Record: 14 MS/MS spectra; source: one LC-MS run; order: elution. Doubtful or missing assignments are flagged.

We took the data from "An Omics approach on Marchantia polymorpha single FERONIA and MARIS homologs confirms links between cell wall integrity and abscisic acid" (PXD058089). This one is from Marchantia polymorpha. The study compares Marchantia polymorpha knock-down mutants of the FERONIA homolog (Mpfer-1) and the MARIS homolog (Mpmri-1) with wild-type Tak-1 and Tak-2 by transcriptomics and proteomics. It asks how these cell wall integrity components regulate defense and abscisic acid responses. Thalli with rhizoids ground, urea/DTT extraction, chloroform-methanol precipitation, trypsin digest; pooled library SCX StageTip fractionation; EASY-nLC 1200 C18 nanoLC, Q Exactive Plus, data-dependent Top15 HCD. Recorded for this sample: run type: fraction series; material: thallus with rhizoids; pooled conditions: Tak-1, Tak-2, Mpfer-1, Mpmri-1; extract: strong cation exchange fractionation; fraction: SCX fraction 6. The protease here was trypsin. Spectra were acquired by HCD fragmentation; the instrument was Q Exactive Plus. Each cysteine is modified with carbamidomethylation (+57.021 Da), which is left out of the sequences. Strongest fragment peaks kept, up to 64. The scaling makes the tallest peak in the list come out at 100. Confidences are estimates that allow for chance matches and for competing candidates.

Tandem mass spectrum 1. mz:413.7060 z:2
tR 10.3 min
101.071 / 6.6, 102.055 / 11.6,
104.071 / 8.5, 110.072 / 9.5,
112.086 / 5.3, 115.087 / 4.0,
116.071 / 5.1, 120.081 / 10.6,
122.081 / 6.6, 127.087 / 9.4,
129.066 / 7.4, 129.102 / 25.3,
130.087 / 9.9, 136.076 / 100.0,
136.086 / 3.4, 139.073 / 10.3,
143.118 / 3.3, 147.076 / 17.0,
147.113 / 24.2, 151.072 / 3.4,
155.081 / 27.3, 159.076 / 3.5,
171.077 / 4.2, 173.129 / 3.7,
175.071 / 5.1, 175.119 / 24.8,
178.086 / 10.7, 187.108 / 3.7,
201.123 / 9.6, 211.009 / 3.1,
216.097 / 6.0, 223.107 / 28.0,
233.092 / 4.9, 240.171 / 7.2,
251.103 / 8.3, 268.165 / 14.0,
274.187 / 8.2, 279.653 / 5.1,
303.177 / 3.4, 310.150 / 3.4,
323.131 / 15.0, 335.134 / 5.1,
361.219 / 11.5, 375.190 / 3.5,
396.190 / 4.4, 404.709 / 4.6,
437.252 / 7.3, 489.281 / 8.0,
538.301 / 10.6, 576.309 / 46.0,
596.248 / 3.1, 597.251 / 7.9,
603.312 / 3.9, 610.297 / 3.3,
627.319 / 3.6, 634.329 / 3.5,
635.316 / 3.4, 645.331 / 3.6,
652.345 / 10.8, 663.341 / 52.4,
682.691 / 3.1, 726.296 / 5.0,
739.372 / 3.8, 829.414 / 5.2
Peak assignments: y1 175.119, y2 274.187, y3 361.219, y4 489.281, y5 576.309, y6 663.341, b2 251.103, y5-H2O++ 279.653, y6-H2O 645.331, b2-H2O 233.092, a2 223.107, int SS-CO 147.076, int SS 175.071, int SV 187.108, int SQ 216.097, Imm-Q 101.071, Imm-R-NH3 112.086, Imm-Y 136.076
Proposed sequence: YSSQSVR
Reliability: probable, 95%
Modifications: none
Chemical formula: C34H55N11O13
Calculated monoisotopic mass: 825.3981 Da
Precursor error: -0.8 ppm

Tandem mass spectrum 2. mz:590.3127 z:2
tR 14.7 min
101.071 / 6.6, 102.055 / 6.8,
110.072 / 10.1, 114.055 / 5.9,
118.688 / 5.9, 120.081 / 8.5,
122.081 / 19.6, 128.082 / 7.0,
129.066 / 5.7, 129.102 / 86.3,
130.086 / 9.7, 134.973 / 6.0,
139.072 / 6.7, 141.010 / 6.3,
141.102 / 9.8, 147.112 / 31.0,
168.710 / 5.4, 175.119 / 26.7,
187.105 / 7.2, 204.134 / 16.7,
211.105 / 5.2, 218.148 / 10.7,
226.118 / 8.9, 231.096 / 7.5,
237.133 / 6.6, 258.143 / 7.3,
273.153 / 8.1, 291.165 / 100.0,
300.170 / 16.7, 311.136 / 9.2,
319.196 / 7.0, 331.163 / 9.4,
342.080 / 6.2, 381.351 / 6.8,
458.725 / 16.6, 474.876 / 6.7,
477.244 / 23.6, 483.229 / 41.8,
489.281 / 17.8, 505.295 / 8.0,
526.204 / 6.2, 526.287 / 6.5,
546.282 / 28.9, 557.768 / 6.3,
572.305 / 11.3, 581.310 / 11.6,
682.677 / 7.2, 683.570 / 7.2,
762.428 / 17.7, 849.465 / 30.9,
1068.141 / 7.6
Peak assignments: y1 147.112, y2 218.148, y3 319.196, y5 505.295, y8 762.428, y9 849.465, y10++ 489.281, b3 331.163, y1-H2O 129.102, y1-NH3 130.086, precursor-H2O++ 581.310, int SVA 258.143
Proposed sequence: SDKSSVASVTAK
Reliability: probable, 95%
Modifications: none
Chemical formula: C48H86N14O20
Calculated monoisotopic mass: 1178.6143 Da
Precursor error: -2.9 ppm

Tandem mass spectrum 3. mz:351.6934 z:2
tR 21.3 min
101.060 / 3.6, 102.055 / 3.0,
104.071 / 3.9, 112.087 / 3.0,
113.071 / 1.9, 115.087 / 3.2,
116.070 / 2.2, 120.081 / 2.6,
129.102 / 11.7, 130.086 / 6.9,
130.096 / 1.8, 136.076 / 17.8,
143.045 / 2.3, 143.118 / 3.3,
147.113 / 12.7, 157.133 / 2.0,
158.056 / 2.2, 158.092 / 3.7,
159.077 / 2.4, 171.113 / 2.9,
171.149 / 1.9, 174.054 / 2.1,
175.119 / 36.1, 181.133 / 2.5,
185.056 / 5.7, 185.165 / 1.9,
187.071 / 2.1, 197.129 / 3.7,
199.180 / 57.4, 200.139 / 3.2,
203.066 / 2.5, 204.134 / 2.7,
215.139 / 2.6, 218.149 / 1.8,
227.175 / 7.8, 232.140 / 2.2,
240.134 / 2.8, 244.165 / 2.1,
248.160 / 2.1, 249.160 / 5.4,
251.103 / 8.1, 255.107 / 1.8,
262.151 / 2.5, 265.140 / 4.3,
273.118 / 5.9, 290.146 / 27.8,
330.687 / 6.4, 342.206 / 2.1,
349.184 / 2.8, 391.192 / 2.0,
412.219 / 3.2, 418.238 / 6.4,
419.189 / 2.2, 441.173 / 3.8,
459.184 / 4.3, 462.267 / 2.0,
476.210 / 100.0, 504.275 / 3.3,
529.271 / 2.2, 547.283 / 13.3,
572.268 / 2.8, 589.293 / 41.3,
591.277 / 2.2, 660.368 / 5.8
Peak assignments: -
Proposed sequence: no confident match

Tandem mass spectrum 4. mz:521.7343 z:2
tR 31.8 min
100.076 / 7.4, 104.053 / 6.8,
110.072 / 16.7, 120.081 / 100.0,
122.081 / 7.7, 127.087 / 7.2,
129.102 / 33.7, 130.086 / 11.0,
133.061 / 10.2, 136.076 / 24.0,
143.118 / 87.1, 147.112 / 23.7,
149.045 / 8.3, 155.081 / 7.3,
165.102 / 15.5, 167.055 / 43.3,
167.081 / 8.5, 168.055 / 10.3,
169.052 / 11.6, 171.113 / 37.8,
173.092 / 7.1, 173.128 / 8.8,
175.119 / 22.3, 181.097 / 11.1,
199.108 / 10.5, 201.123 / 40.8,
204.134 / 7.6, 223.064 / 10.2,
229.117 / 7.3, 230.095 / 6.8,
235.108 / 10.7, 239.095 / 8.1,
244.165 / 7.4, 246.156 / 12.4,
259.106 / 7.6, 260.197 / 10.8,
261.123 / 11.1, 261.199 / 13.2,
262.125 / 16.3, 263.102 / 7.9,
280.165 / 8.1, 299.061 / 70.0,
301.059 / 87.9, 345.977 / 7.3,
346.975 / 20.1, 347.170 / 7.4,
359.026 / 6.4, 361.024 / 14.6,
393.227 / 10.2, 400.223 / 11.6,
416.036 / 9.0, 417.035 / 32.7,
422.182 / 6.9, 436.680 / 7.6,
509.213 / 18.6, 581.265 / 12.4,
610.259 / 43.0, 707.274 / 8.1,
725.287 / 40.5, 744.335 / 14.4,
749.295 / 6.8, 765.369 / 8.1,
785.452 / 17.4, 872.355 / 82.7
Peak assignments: y1 175.119, y3 422.182, y4 509.213, y5 610.259, y6 725.287, y7 872.355, y7++ 436.680, b2 171.113, y6-H2O 707.274, a2 143.118, Imm-F 120.081
Proposed sequence: AVFDTSCSR
Reliability: probable, 95%
Modifications: only the fixed ones
Chemical formula: C42H67N13O16S
Calculated monoisotopic mass: 1041.4549 Da
Precursor error: -0.9 ppm

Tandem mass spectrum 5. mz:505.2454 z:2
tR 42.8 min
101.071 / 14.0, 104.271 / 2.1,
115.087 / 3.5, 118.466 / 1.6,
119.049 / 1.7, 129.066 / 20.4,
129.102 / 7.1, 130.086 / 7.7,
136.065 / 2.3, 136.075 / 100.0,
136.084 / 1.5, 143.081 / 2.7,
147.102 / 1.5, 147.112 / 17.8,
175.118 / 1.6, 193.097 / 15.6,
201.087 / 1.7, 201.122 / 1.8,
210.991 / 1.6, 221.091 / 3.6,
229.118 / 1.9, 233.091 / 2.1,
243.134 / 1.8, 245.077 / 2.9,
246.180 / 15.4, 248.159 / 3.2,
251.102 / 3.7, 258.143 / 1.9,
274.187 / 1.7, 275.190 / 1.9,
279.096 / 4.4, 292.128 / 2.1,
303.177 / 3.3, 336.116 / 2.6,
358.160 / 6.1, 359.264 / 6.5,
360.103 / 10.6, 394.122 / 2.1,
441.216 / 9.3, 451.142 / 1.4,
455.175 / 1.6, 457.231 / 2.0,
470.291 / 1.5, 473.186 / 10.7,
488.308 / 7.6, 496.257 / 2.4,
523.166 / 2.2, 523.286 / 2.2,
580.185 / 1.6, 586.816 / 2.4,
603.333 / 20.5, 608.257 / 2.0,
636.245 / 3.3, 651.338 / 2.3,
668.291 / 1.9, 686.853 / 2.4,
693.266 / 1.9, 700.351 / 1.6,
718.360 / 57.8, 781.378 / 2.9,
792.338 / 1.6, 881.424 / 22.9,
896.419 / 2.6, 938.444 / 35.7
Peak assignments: -
Proposed sequence: no peptide assigned

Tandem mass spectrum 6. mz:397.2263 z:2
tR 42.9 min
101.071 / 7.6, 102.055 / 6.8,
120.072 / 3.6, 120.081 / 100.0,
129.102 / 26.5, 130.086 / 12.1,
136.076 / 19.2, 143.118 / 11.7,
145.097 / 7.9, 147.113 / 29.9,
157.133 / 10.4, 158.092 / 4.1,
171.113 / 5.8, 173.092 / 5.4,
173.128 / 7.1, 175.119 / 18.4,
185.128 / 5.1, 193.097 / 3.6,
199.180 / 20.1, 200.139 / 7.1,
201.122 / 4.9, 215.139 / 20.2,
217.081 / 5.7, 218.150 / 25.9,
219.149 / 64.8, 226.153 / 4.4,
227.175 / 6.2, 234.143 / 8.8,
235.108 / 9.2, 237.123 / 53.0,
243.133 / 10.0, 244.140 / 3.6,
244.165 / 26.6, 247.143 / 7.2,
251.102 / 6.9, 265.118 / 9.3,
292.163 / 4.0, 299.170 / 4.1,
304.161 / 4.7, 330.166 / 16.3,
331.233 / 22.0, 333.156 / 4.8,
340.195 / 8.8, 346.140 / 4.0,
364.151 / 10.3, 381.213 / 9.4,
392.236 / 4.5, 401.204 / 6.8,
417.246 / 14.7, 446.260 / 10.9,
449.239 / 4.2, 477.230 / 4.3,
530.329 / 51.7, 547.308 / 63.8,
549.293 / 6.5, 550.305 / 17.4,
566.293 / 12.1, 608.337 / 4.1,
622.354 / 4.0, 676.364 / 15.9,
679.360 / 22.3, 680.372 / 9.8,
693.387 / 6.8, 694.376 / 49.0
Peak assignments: y1 147.113, y2 218.150, y3 331.233, y4 446.260, y5 547.308, y6 694.376, b2 247.143, y1-H2O 129.102, y1-NH3 130.086, y2-H2O 200.139, y2-NH3 201.122, y6-H2O 676.364, a2 219.149, int LA-CO 157.133, int LA 185.128, int TD 217.081, int TDL 330.166, int FTD-H2O 346.140, int FTD 364.151, int TDLA 401.204, int FTDL 477.230, Imm-F 120.081
Proposed sequence: VFTDLAK
Reliability: probable, 95%
Modifications: none
Chemical formula: C37H60N8O11
Calculated monoisotopic mass: 792.4382 Da
Precursor error: -0.1 ppm

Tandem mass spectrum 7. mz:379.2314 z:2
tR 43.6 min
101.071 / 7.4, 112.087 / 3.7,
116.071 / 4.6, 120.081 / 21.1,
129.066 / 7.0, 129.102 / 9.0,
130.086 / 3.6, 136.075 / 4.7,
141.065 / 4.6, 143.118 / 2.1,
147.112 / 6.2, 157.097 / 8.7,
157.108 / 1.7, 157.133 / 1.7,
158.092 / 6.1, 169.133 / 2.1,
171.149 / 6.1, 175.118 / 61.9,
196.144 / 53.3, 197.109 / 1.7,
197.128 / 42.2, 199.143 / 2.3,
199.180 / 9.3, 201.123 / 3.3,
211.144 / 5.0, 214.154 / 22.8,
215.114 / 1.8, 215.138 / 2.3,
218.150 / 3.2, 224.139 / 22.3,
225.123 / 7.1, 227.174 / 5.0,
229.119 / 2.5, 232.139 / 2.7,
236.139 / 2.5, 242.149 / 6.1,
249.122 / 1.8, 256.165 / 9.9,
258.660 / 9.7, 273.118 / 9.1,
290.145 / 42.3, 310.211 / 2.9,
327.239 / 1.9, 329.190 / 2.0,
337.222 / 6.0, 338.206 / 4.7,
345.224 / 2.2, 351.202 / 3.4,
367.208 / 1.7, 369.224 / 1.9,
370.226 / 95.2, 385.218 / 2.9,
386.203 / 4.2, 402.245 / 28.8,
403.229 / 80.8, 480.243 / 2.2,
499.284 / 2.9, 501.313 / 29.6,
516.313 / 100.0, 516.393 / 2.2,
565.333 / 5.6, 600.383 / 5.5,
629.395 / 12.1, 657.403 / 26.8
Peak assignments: -
Proposed sequence: unassigned
Several fragments fit a peptide of similar m/z: VGVVGLGR [z=2] - b2 157.097, y1 175.118, y2 232.139, b3 256.165, y3 345.224, y4 402.245, y5 501.313, y6 600.383, y7 657.403

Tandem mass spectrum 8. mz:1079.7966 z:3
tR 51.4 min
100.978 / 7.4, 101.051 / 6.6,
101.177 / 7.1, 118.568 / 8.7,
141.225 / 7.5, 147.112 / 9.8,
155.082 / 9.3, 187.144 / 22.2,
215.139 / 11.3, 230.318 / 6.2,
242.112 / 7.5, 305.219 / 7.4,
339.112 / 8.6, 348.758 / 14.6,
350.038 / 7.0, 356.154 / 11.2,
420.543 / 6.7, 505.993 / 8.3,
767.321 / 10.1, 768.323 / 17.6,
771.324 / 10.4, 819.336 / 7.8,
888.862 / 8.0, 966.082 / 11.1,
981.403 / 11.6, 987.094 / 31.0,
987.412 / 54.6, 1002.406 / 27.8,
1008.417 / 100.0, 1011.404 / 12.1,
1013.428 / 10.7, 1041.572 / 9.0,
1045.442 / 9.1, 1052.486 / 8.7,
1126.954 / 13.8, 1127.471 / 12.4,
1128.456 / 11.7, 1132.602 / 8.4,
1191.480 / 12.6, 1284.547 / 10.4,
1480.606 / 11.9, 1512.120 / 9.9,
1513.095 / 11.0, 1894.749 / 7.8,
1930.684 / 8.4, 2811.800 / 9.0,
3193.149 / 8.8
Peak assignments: y1 147.112, y6 768.323, y8 1011.404, y18++ 981.403, y20++ 1045.442, y21++ 1126.954, y22++ 1191.480, y29++ 1512.120, b2 215.139, y19-NH3++ 1008.417, y20-CH4SO++ 1013.428, a2 187.144, int PGS 242.112, int PGSN 356.154
Proposed sequence: LTPGSNTNAEYGAGYGGHTTGYGNEPTM(+15.99)M(+15.99)EK
Reliability: probable, 90%
Modifications: oxidation on M28 and oxidation on M29
Chemical formula: C135H201N37O52S2
Calculated monoisotopic mass: 3236.3663 Da
Precursor error: +0.5 ppm

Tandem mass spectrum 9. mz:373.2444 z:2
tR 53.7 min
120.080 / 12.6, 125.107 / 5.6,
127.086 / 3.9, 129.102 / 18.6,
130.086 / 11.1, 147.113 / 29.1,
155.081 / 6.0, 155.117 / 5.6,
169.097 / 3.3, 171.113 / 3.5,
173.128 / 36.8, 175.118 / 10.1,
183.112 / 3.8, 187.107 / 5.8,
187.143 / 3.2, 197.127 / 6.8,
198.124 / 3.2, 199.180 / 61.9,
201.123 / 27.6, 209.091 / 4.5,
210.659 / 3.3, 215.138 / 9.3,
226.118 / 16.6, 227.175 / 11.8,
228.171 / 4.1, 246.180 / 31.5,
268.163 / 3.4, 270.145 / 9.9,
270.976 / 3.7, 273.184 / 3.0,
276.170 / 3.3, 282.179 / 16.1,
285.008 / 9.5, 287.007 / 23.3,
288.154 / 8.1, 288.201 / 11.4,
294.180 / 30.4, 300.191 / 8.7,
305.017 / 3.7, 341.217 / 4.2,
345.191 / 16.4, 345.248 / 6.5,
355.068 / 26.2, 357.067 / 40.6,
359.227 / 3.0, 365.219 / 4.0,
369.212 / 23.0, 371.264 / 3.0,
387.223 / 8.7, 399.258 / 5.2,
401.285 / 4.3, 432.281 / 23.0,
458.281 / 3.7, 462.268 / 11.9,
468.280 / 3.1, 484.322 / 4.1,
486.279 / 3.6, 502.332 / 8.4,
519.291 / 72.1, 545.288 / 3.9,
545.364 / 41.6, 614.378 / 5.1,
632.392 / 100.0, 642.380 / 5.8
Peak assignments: y1 147.113, y2 246.180, y3 345.248, y4 432.281, y5 545.364, y5++ 273.184, y6 632.392, b2 201.123, y1-H2O 129.102, y1-NH3 130.086, y2-H2O 228.171, b2-H2O 183.112, a2 173.128, int SLS-H2O 270.145, int LSV-H2O 282.179, int SLS 288.154, int LSV 300.191, int SLSV 387.223, int LSVV 399.258
Proposed sequence: LSLSVVK
Reliability: probable, 95%
Modifications: none
Chemical formula: C34H64N8O10
Calculated monoisotopic mass: 744.4745 Da
Precursor error: -0.4 ppm

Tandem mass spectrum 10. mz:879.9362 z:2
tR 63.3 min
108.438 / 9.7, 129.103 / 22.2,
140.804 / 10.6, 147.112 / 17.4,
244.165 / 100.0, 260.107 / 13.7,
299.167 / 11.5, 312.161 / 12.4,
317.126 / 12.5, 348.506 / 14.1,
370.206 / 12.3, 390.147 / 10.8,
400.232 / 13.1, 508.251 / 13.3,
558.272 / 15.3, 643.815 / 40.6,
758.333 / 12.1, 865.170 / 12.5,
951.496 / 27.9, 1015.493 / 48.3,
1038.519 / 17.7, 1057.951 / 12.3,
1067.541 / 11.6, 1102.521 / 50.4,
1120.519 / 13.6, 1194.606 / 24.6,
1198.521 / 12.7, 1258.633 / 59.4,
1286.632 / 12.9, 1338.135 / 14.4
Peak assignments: y4 400.232, y10 1015.493, y10++ 508.251, y11 1102.521, y13 1258.633, b3 260.107, b7 558.272, y3-NH3 312.161, b12-H2O 1038.519
Proposed sequence: GAMAGLGVSPSQM(+15.99)GVAGPR
Reliability: probable, 90%
Modifications: oxidation on M13
Chemical formula: C72H123N23O24S2
Calculated monoisotopic mass: 1757.8553 Da
Precursor error: +1.5 ppm

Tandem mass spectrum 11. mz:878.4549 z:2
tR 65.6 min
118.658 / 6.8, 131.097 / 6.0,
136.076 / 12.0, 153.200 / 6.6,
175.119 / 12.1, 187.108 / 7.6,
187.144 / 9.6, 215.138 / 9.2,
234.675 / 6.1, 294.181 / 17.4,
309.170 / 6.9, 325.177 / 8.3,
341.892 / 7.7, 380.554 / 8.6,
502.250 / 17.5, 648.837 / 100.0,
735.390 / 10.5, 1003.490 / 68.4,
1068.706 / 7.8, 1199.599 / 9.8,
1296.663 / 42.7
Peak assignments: y1 175.119, y9 1003.490, y9++ 502.250, y11 1199.599, y12 1296.663, y12++ 648.837, b2 215.138, b8-H2O 735.390, a2 187.144, int PPV 294.181
Proposed sequence: TLSGTPPVPPSNQFSAR
Reliability: probable, 90%
Modifications: none
Chemical formula: C77H122N22O25
Calculated monoisotopic mass: 1754.8951 Da
Precursor error: +0.1 ppm

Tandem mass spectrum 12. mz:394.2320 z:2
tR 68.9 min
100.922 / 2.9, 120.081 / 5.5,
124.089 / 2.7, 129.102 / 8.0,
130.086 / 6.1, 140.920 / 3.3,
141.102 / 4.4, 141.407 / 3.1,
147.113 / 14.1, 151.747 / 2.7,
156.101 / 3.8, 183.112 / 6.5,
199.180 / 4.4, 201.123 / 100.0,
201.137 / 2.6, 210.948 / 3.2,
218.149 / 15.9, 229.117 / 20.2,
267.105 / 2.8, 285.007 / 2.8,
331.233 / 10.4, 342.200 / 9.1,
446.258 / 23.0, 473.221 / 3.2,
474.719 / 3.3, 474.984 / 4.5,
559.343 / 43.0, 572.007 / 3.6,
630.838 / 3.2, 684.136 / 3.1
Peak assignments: y1 147.113, y2 218.149, y3 331.233, y4 446.258, y5 559.343, b2 229.117, b3 342.200, y1-H2O 129.102, y1-NH3 130.086, a2 201.123
Proposed sequence: DLIDLAK
Reliability: probable, 85%
Competing matches: other (outside chance, 15%)
Modifications: none
Chemical formula: C35H62N8O12
Calculated monoisotopic mass: 786.4487 Da
Precursor error: +0.9 ppm

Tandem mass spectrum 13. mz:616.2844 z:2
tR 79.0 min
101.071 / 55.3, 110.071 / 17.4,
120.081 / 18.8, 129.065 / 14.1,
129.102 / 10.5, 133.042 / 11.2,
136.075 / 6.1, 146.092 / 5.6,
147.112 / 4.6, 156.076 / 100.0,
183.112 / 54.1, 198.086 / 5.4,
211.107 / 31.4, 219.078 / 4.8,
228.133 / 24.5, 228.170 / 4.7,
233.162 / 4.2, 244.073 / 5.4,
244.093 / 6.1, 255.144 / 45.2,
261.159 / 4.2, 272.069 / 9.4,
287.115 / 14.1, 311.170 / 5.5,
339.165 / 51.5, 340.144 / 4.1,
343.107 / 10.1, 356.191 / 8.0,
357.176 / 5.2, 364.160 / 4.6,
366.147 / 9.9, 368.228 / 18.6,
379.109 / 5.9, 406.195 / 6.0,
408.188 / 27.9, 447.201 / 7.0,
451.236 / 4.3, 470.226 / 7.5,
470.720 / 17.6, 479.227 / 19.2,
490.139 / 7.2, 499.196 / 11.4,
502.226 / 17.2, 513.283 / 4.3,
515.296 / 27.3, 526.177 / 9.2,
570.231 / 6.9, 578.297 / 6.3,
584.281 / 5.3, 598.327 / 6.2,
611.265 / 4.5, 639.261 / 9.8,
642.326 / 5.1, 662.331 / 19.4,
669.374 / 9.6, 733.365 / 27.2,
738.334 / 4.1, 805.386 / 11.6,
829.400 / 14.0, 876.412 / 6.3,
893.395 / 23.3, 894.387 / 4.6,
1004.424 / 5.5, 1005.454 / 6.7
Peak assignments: -
Proposed sequence: none found

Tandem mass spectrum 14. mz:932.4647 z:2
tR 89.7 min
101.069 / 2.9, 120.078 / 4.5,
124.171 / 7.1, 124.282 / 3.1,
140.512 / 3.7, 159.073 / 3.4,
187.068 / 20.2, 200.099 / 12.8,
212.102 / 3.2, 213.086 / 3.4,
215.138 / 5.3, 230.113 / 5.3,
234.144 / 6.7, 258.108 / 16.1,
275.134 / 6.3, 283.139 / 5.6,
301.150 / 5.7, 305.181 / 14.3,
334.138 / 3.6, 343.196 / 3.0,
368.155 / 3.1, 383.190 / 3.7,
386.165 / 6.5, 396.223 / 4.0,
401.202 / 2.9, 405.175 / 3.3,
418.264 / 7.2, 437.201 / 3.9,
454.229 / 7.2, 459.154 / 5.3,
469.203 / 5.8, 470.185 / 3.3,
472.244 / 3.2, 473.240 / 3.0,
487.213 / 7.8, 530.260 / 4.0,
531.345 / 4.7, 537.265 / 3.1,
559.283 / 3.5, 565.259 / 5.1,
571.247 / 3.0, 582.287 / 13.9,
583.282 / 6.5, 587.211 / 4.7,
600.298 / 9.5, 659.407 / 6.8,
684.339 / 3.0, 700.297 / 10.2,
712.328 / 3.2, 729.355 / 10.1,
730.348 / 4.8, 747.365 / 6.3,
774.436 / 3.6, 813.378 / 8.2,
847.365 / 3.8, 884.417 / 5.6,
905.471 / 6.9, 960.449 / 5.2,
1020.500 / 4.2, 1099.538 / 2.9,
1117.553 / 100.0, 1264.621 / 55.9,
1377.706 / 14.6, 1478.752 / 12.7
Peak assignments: y2 234.144, y3 305.181, y4 418.264, y5 531.345, y6 659.407, y7 774.436, y8 905.471, y9 1020.500, y10 1117.553, y10++ 559.283, y11 1264.621, y12 1377.706, y13 1478.752, b3 258.108, b4 386.165, b5 487.213, b6 600.298, b7 747.365, y10-H2O 1099.538, b4-H2O 368.155, b5-H2O 469.203, b5-NH3 470.185, b6-H2O 582.287, b7-H2O 729.355, a3 230.113, int PD 213.086, int TL 215.138, int AQT-H2O 283.139, int AQT 301.150, int QTL 343.196, int PDMD 459.154, int LFPD 473.240, int PDMDQ 587.211, int PDMDQL 700.297, Imm-F 120.078
Proposed sequence: GEAQTLFPDMDQLIASK
Reliability: secure, 99%
Modifications: none
Chemical formula: C81H130N20O28S
Calculated monoisotopic mass: 1862.9084 Da
Precursor error: +3.4 ppm